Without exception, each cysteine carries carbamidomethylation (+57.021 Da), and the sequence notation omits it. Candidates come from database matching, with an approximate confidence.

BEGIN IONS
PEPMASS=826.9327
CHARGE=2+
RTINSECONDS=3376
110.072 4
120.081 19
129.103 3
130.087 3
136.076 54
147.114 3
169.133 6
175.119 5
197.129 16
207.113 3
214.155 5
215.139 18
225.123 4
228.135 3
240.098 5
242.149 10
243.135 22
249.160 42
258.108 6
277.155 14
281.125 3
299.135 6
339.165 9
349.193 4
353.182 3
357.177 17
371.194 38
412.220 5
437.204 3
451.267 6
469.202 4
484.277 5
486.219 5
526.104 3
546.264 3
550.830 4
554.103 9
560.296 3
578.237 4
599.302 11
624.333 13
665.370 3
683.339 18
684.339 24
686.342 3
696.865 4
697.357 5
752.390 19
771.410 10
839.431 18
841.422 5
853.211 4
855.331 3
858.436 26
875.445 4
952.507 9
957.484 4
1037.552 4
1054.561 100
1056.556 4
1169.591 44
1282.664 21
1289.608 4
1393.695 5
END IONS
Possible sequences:
1. IEQLDPVSFSNYLK [99%]
Modified residues: none
Calculated mass: 1651.8457 Da
Precursor error: +3.1 ppm
Explained intensity: 73%
Bond coverage: 8 of 13
Residues whose order the peaks leave open: I1-E2, P6-V7, S10-L13
Annotated peaks:
y1	147.114
y5	624.333
y6	771.410
y7	858.436
y9	1054.561
y10	1169.591
y11	1282.664
b2	243.135
b3	371.194
b4	484.277
b5	599.302
y1-H2O	129.103
y1-NH3	130.087
y7-NH3	841.422
y12-NH3	1393.695
y12-H2O(2+)	696.865
y12-NH3(2+)	697.357
b2-H2O	225.123
b3-H2O	353.182
a2	215.139
internal-PV-CO	169.133
internal-PV	197.129
internal-QL-CO	214.155
internal-EQ-H2O	240.098
internal-QL	242.149
internal-YL-CO	249.160
internal-EQ	258.108
internal-YL	277.155
internal-QLD	357.177
internal-EQLD	486.219
F immonium	120.081
Y immonium	136.076

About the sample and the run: The sample under study is from Homo sapiens. For these spectra the fragmentation method was HCD.